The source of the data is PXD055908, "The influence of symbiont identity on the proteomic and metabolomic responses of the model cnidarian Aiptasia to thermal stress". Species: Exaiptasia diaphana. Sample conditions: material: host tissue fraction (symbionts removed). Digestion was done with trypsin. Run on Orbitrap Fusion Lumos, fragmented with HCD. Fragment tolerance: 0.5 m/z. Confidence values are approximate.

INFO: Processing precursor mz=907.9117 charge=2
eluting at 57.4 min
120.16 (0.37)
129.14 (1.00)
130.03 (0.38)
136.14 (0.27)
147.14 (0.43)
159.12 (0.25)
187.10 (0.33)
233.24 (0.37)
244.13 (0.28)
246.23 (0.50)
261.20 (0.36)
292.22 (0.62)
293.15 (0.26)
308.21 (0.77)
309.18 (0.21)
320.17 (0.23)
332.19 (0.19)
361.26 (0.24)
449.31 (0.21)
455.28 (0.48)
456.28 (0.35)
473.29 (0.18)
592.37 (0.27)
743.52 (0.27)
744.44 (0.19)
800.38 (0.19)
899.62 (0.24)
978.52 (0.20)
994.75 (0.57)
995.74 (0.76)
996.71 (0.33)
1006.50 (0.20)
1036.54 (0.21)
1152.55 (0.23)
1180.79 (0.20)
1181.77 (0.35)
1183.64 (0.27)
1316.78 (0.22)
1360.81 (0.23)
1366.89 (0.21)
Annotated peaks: 147.14 y1, 246.23 y2, 361.26 y3, 1152.55 y9, 187.10 b2, 592.37 b6, 800.38 b8, 129.14 y1-H2O, 159.12 a2, 120.16 imm(F), 136.14 imm(Y)
Assignment: DAAGNYAHC(cam)FFSIDVK [85%]; something else [15%]
Modified residues: carbamidomethylation on C9 | Molecular formula: C81H115N21O25S | Precursor error: -0.3 ppm | Share of listed intensity explained: 30% | Protein match: HYR domain-containing protein (A0A913XGT4) | Measured neutral mass: 1813.809 Da | Residues whose order the peaks leave open: D1-A2, A3-Y6, C9-I13